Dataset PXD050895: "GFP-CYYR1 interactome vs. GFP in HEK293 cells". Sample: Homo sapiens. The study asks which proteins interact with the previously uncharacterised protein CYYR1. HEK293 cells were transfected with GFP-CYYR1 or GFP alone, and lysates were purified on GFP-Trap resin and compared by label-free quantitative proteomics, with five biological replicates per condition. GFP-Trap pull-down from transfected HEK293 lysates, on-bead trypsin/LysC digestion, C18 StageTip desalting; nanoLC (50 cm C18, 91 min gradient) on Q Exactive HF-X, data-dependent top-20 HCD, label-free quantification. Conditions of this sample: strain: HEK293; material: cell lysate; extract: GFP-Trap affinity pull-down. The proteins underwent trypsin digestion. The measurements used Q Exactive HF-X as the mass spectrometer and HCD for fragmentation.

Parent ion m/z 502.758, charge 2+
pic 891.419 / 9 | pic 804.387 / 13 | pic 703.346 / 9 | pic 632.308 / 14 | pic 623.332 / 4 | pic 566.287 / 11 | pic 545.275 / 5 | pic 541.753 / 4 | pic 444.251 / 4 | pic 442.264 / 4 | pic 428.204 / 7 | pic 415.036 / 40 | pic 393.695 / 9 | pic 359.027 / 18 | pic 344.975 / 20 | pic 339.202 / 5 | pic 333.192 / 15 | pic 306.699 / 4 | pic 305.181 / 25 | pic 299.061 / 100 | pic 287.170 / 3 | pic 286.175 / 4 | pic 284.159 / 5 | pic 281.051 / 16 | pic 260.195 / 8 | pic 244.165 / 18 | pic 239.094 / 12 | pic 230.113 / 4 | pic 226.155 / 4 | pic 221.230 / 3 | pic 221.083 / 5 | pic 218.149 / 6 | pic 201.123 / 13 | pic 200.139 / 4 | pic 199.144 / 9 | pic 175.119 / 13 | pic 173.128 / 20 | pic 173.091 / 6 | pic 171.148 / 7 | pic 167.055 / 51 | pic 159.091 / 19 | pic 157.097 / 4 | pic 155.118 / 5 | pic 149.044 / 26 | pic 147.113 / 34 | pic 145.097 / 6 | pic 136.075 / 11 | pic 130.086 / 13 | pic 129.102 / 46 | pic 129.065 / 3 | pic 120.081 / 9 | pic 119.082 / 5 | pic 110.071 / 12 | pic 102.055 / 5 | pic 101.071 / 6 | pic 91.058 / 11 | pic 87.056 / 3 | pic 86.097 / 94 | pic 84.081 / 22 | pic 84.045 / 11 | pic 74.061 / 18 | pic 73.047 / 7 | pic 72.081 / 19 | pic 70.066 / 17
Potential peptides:
1. LSTASCPTPK | 99%
PTMs: none | Formula: C42H73N11O15S | Calculated monoisotopic mass: 1003.5008 Da | Protein: Gephyrin (GPHN, Q9NQX3) | Position in protein: 279-288 | Observed mass: 1003.501 Da
Peak assignments: 70.066 = imm(P); 74.061 = imm(T); 84.081 = imm(K-NH3); 86.097 = imm(L/I); 129.102 = y1-H2O; 130.086 = y1-NH3; 147.113 = y1; 173.128 = a2; 201.123 = b2; 226.155 = y2-H2O; 244.165 = y2; 284.159 = b3-H2O; 393.695 = y8-H2O++; 442.264 = y4; 545.275 = y5; 632.308 = y6; 703.346 = y7; 804.387 = y8; 891.419 = y9